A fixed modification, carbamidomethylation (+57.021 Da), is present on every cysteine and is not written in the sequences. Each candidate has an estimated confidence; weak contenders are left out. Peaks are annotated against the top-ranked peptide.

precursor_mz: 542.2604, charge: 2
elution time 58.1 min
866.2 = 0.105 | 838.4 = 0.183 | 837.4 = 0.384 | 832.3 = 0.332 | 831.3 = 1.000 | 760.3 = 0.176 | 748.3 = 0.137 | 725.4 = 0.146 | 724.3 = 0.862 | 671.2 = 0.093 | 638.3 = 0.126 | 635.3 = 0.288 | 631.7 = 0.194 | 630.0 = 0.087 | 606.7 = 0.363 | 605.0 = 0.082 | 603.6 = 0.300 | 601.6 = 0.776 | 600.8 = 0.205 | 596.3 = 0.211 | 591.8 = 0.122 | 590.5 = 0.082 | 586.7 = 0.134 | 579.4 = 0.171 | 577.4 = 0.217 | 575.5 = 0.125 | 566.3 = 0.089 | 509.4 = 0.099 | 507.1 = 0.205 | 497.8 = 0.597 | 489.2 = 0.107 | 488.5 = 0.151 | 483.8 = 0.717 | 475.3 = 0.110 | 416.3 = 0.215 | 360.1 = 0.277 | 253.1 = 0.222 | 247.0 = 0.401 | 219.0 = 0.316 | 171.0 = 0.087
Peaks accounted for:
253.1 y2
596.3 y6
724.3 y7
837.4 y8
247.0 b2
360.1 b3
760.3 b7
831.3 b8
416.3 b8²⁺
497.8 b9²⁺
219.0 a2
725.4 y7 13C
832.3 b8 13C
838.4 y8 13C
Interpretation: DMIKSGQAYA [99%]
Elemental formula: C46H74N12O16S
Explained intensity: 51%
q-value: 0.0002
Measured neutral mass: 1082.506 Da
Stretches of unproven order: D1-M2, S5-Q7

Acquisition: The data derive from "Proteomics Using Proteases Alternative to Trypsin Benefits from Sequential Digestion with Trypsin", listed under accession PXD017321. Source species: Schizosaccharomyces pombe OY26. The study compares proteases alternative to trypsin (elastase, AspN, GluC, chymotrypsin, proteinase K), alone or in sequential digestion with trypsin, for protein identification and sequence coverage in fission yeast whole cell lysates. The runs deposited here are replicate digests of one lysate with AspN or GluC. The sample: strain: oy26; material: whole cell lysate; extract: in-gel digest with AspN. Protein digestion was performed with Asp-N. The instrument was LTQ Orbitrap Elite, and the fragmentation method was CID. Fragment tolerance: 0.5 m/z.